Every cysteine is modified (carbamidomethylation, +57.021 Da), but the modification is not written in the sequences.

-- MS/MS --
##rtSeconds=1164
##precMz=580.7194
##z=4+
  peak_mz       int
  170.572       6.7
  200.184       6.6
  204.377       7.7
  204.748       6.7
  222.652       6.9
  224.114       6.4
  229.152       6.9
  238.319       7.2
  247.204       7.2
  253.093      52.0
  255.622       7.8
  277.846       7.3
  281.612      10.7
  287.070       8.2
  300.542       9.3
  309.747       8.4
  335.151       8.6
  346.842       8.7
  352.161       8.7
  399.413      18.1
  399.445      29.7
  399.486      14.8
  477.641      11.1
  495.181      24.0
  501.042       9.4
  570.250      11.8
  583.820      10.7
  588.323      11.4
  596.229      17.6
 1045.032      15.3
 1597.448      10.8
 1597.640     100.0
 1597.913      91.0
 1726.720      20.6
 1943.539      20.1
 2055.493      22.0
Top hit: DHVCPGHQSTCSDDQTCCR (90%)
Molecular formula: C86H134N32O36S4; Precursor error: -1.6 ppm; Backbone bonds with an ion: 5 of 18; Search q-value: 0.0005
Peaks accounted for: b2 253.093; y2 335.151; b3 352.161; y3 495.181; y4 596.229

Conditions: Sample from Schistosoma mansoni. Sample details: material: esophageal fragment of adult worm; time: adult, 45 days after mouse infection. Peptides were generated by digestion with trypsin. Spectra were acquired on Q Exactive HF.